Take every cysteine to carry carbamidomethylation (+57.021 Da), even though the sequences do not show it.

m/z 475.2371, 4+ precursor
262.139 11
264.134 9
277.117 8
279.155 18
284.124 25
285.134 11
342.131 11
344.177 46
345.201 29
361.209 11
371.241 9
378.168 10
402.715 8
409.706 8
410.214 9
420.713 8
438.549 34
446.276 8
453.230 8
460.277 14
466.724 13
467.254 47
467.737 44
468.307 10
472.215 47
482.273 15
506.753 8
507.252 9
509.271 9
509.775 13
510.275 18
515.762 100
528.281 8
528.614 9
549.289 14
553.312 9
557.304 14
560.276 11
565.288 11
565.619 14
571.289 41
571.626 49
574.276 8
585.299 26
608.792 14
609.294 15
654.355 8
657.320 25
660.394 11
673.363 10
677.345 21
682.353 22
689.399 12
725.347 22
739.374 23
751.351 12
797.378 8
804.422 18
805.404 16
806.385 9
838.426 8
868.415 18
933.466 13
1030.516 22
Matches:
1) GEERIPGEPEDDRALSK [0.99]
Theoretical neutral mass: 1896.9177 Da; Mass error: +0.8 ppm; Cleavages seen: 10 of 16; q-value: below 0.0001; Observed mass: 1896.919 Da; Residues whose order the peaks leave open: G1-E2, D12-K17
Matched peaks:
ion	m/z
int PGE	284.124
int PED	342.131
y9^3	344.177
y6^2	345.201
y7^2	402.715
y12^3	438.549
b4	472.215
y9-18^2	506.753
y9-17^2	507.252
y9^2	515.762
y14^3	528.281
y14^3+i	528.614
a5	557.304
y15^3	571.289
y15^3+i	571.626
b5	585.299
y11^2	608.792
y11^2+i	609.294
a6	654.355
y12^2	657.320
b6	682.353
y6	689.399
b7	739.374
y7	804.422
b8	868.415
y8	933.466
y9	1030.516

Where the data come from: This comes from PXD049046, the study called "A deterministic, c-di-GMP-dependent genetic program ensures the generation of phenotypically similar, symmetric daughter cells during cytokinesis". The analysed material came from Myxococcus xanthus. The sample: material: cells; treatment: biotin 100 µM and cephalexin 35 µg/ml; time: 4 h; medium: 1% CTT liquid medium; extract: streptavidin enrichment of biotinylated proteins, on-bead tryptic digest. Protein cleavage by trypsin. Fragment spectra were generated by HCD and measured on Orbitrap Exploris 480.